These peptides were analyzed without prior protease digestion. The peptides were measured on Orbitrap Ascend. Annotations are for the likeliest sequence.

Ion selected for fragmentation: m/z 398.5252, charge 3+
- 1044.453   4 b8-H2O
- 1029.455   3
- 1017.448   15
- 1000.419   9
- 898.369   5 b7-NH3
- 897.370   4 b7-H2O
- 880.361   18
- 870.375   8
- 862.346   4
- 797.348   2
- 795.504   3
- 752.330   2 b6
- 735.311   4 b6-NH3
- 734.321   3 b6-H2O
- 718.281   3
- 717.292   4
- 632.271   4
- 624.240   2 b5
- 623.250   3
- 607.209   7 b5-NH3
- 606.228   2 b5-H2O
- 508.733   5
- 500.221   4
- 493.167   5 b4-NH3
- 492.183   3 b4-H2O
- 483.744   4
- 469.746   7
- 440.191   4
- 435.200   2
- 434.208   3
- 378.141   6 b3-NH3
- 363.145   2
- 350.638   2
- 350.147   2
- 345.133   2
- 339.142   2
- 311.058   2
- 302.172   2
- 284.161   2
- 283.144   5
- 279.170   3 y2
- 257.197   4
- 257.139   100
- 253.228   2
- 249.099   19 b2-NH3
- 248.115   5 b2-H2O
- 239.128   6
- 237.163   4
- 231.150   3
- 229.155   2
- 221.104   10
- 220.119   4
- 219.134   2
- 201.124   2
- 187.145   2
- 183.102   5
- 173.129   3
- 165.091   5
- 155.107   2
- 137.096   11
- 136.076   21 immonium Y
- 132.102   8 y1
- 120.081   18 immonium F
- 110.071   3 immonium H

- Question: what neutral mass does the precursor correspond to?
  Taking the proton mass 1.00728 off the m/z and then multiplying by 3 gives 1192.554 Da.

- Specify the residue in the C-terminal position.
  L/I (leucine or isoleucine).

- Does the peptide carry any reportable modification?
  No modifications to list.

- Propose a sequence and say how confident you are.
  - QHEDNKYFL - 99%

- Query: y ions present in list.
  y1 and y2.

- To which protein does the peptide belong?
  Unconventional myosin-IXb (MYO9B, Q13459), residues 614 to 622.

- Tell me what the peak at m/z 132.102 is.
  m/z 132.102 = y1; the last residue (L), charge 1+.

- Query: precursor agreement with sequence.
  Calculated m/z 398.5244 implies an error of +2.1 ppm.